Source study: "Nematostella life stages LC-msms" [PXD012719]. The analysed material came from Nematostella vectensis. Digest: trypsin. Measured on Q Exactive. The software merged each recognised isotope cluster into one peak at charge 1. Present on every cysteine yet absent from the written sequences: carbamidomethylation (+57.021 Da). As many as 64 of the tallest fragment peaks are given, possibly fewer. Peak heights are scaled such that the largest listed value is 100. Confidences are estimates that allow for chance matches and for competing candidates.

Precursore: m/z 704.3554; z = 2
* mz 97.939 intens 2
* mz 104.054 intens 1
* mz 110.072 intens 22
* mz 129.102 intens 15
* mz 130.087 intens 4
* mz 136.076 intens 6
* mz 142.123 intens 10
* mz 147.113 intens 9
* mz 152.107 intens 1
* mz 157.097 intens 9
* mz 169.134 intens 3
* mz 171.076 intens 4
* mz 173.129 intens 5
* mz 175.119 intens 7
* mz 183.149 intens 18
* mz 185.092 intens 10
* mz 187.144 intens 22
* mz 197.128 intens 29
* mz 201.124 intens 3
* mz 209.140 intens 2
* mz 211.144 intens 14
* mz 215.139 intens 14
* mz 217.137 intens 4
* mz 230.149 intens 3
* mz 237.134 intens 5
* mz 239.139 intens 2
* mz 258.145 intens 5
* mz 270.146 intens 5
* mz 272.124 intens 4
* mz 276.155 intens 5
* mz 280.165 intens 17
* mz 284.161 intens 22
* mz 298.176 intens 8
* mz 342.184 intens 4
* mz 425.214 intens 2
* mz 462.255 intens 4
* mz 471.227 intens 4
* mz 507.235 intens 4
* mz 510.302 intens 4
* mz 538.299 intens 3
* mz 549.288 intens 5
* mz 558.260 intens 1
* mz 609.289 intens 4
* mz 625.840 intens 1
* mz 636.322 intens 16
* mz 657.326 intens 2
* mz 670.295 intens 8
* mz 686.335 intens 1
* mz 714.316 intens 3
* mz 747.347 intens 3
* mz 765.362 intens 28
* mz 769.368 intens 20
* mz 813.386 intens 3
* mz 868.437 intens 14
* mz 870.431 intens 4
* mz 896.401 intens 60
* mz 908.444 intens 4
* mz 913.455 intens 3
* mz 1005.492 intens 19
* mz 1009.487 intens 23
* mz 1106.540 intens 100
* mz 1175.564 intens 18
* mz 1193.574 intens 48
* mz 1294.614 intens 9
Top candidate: ITSPLMESSSVEK
Estimated probability: 0.99
PTMs: none
Elemental formula: C59H102N14O23S
Precursor error: -0.0 ppm
Explained intensity: 74%
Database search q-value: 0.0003
Species: Nematostella vectensis
Order not fixed by the main ion series: S10-V11
Peak annotations:
* 147.113 = y_1
* 276.155 = y_2
* 462.255 = y_4
* 549.288 = y_5
* 636.322 = y_6
* 765.362 = y_7
* 896.401 = y_8
* 1009.487 = y_9
* 1106.540 = y_10
* 1193.574 = y_11
* 1294.614 = y_12
* 215.139 = b_2
* 129.102 = y_1-H2O
* 130.087 = y_1-NH3
* 258.145 = y_2-H2O
* 747.347 = y_7-H2O
* 1175.564 = y_11-H2O
* 197.128 = b_2-H2O
* 284.161 = b_3-H2O
* 187.144 = a_2
* 157.097 = int. SP-CO
* 183.149 = int. PL-CO
* 185.092 = int. SP
* 211.144 = int. PL
* 280.165 = int. SPL-H2O
* 298.176 = int. SPL
* 342.184 = int. PLM
* 471.227 = int. PLME
* 558.260 = int. PLMES
* 104.054 = immonium M